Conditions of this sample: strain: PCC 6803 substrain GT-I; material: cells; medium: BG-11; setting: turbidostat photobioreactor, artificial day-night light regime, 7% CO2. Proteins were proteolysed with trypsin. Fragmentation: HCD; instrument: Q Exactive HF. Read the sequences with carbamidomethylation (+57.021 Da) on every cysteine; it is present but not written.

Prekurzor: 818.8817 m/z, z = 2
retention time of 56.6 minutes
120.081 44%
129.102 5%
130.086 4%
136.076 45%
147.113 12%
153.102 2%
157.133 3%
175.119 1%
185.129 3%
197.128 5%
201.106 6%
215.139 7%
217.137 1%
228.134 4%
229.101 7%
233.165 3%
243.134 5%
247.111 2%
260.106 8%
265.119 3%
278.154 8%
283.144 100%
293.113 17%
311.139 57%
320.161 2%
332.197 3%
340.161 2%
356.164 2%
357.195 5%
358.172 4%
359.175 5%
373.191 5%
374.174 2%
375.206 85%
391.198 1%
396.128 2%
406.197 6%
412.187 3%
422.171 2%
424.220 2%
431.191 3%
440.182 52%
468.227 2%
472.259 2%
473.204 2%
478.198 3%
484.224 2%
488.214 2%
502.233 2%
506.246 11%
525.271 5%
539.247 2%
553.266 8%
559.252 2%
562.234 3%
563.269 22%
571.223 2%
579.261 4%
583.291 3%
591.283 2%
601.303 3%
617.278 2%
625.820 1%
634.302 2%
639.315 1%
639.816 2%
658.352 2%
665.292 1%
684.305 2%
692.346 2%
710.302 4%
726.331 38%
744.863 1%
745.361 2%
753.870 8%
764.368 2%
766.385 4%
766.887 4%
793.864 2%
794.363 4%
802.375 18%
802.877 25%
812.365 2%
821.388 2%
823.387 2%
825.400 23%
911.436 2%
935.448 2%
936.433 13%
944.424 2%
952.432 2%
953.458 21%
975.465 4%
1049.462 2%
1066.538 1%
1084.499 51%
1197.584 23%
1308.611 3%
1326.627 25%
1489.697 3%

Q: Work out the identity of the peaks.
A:
mz,ion
147.113,y(1)+
278.154,y(2)+
375.206,y(3)+
506.246,y(4)+
563.269,y(5)+
726.331,y(6)+
825.400,y(7)+
953.458,y(8)+
1084.499,y(9)+
1197.584,y(10)+
1326.627,y(11)+
1489.697,y(12)+
311.139,b(2)+
440.182,b(3)+
553.266,b(4)+
684.305,b(5)+
812.365,b(6)+
911.436,b(7)+
129.102,y(1)-H2O+
130.086,y(1)-NH3+
357.195,y(3)-H2O+
936.433,y(8)-NH3+
1308.611,y(11)-H2O+
422.171,b(3)-H2O+
283.144,a(2)+
412.187,a(3)+
525.271,a(4)+
201.106,internal-MP-CO
215.139,internal-EI-CO
228.134,internal-QV
229.101,internal-MP
243.134,internal-EI
260.106,internal-MQ
265.119,internal-YE-CO
293.113,internal-YE
320.161,internal-VYG
356.164,internal-EIM-H2O
359.175,internal-MQV
373.191,internal-IMQ
374.174,internal-EIM
391.198,internal-QVY
406.197,internal-YEI
472.259,internal-IMQV
502.233,internal-EIMQ
120.081,imm(F)
136.076,imm(Y)

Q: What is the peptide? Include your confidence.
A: FYEIMQVYGMPMK
Probability: 99%

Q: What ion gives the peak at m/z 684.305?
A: The peak at m/z 684.305 comes from b(5)+, that is, the first 5 residues (FYEIM), charge 1+.